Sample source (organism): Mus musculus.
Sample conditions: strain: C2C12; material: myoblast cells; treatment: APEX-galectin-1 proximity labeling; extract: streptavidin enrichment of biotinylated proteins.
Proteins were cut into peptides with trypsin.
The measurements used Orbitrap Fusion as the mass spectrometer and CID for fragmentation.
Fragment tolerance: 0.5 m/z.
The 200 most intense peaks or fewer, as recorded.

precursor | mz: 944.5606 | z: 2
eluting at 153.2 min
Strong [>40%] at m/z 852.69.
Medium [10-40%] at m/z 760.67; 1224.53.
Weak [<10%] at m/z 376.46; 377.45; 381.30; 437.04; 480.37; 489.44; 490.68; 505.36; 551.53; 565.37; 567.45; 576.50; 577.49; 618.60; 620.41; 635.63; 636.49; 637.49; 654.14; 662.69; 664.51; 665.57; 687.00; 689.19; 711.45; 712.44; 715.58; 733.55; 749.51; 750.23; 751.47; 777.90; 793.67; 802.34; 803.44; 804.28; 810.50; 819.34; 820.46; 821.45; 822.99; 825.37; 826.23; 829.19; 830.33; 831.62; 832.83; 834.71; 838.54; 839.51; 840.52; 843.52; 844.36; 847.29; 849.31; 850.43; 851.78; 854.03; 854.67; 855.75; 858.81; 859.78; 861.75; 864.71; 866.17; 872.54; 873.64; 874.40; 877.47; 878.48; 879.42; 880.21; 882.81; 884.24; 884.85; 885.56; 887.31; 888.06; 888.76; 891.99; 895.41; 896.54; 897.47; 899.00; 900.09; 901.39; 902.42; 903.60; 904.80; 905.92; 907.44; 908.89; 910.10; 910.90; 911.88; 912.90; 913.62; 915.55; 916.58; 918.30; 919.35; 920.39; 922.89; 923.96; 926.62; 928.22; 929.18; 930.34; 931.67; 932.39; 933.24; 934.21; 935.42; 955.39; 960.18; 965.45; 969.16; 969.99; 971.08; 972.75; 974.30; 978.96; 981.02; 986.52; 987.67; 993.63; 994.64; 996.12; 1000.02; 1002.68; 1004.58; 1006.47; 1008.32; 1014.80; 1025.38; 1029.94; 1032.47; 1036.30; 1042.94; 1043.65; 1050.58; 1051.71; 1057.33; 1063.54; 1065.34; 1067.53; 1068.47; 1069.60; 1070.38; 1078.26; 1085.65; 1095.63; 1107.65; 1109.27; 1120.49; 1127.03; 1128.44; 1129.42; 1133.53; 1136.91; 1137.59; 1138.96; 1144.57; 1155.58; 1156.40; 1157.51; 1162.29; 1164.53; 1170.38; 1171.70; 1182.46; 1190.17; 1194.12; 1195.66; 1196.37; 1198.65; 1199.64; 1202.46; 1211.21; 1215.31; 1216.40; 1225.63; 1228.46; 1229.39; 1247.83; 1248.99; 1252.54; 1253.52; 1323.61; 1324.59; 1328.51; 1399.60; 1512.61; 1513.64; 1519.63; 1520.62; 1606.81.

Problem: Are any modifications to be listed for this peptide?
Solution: Yes, the peptide bears a TMT 6/10/11-plex tag on K16.

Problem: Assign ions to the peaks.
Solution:
  489.44 y2
  993.63 y6
  1050.58 y7
  1137.59 y8
  1224.53 y9
  1323.61 y10
  760.67 y12 2+
  852.69 y14 2+
  888.06 y15 2+
  565.37 b6
  664.51 b7
  838.54 b9
  895.41 b10
  1252.54 b13
  1512.61 b15
  820.46 b9-H2O
  877.47 b10-H2O
  665.57 b7 13C
  821.45 b9-H2O 13C
  839.51 b9 13C
  994.64 y6 13C
  1051.71 y7 13C
  1225.63 y9 13C
  1253.52 b13 13C
  1324.59 y10 13C
  1513.64 b15 13C

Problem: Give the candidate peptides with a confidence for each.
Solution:
* IAPSPVVSSGPFLFIK[+229.1629]: near certain

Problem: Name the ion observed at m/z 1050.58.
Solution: Peak at m/z 1050.58, assigned y7: the last 7 residues (GPFLFIK), charge 1+.